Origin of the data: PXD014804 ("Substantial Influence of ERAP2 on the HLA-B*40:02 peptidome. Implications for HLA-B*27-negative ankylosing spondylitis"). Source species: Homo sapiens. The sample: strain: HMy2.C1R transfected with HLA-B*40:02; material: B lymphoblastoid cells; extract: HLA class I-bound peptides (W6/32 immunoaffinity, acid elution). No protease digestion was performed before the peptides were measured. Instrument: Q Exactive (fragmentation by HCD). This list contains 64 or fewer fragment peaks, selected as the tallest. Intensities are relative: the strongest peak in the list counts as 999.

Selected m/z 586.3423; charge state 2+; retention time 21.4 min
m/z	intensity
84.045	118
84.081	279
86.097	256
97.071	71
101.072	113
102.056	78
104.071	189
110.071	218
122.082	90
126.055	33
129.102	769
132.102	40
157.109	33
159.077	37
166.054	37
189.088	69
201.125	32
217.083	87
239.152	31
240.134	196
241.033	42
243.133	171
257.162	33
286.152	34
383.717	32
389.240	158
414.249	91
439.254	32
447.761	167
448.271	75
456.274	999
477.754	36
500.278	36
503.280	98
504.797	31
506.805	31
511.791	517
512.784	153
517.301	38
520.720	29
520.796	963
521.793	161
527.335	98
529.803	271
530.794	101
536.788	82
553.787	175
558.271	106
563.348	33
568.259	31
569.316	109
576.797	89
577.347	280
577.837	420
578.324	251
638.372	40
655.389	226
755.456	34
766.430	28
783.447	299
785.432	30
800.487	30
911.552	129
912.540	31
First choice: REKLQQKEL, confident, 99%
Elemental formula: C50H90N16O16; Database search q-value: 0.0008; Protein match: Hyaluronan mediated motility receptor (HMMR, O75330); Residues: 332-340; Organism: Homo sapiens; Precursor neutral mass: 1170.670 Da
Peak labels:
456.274: b7^2
520.796: b8^2
511.791: b8-18^2
577.837: prec-17^2
783.447: b6
577.347: prec-18^2
84.081: immonium K-17
86.097: immonium L/I
655.389: b5
243.133: y2-18
447.761: b7-17^2
389.240: y3
911.552: b7
84.045: immonium E-18
101.072: immonium Q
527.335: b4
414.249: b3
102.056: immonium E
638.372: b5-17
132.102: y1
517.301: y4
500.278: y4-17
755.456: a6
286.152: b2
257.162: int. QK
383.717: b6-17^2
766.430: b6-17